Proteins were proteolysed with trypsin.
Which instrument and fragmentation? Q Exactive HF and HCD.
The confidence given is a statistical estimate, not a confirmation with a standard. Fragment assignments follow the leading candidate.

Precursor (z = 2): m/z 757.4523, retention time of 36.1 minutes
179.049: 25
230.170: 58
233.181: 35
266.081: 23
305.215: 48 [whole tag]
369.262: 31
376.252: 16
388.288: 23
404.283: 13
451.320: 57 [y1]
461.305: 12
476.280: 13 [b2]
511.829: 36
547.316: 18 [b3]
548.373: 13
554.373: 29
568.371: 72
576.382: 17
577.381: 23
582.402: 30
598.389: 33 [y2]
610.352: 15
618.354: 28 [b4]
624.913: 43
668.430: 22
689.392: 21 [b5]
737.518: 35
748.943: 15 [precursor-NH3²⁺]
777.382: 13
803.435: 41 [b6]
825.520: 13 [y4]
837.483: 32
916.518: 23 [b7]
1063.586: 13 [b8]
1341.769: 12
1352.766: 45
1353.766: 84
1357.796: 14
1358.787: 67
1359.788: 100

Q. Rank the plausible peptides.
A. (tmtpro)-GNAAANIFK(tmtpro) [0.99]